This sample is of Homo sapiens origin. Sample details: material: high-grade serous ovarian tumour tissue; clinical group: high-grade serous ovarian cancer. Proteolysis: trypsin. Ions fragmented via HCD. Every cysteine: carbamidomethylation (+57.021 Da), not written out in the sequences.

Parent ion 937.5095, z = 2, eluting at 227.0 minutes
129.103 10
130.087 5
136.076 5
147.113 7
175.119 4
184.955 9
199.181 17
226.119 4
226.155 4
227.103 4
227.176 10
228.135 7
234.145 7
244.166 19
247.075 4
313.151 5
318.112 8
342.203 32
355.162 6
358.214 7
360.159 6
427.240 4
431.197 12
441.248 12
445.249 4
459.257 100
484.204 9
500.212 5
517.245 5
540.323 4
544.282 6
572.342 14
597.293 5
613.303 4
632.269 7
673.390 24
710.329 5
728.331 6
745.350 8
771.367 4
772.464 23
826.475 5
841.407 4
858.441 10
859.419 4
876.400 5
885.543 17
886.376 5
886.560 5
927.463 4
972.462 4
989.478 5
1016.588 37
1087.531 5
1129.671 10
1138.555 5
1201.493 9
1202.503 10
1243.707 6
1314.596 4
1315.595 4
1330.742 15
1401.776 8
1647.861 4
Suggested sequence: ILDMASNIMIVTLPGASK
Match probability: 0.99
Other candidates: none close
Modified residues: none | Monoisotopic mass: 1873.0053 Da | Error: -0.5 ppm | Cleavages seen: 14 of 17 | Organism: Homo sapiens | Neutral mass: 1873.004 Da | Order not shown by the fragments: P14-A16
Assignments:
mz,ion
147.113,y1
234.145,y2
459.257,y5
572.342,y6
673.390,y7
772.464,y8
885.543,y9
1016.588,y10
1129.671,y11
1243.707,y12
1330.742,y13
1401.776,y14
1647.861,y16
227.176,b2
342.203,b3
544.282,b5
745.350,b7
858.441,b8
989.478,b9
129.103,y1-H2O
130.087,y1-NH3
441.248,y5-H2O
613.303,b6-H2O
728.331,b7-NH3
841.407,b8-NH3
972.462,b9-NH3
199.181,a2
226.119,int. PGA
228.135,int. NI
247.075,int. DM
313.151,int. PGAS
318.112,int. DMA
360.159,int. LDM
431.197,int. LDMA
445.249,int. MIVT